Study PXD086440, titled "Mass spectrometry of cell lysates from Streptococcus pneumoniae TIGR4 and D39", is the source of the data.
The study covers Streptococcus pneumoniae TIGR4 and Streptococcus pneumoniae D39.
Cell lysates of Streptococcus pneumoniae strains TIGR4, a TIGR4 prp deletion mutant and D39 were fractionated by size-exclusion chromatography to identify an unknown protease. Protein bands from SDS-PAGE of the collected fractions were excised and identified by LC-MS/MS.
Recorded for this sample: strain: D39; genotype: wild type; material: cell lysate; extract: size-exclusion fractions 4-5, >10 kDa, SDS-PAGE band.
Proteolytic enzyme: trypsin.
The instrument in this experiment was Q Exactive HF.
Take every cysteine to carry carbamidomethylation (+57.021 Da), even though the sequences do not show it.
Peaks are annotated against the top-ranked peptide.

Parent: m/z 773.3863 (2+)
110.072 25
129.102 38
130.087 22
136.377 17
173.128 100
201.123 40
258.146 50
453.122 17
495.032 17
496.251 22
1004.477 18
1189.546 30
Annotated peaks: immonium H 110.072, y1-H2O 129.102, y1-NH3 130.087, a2 173.128, b2 201.123, b3 258.146, y8 1004.477, y10 1189.546
Match: SIGVGQYQHDVSQK (fairly high)
Modifications: none | Elemental formula: C66H104N20O23 | Calculated monoisotopic mass: 1544.7583 Da | Mass error: -0.2 ppm | Matched intensity: 82% | Bonds covered: 4 of 13 | Protein match: S1 RNA binding domain (SPD_0802, A0A0H2ZMZ1) | Position in protein: 447-460 | Residues the ladder does not order: S1-I2, G5-Q6, Y7-K14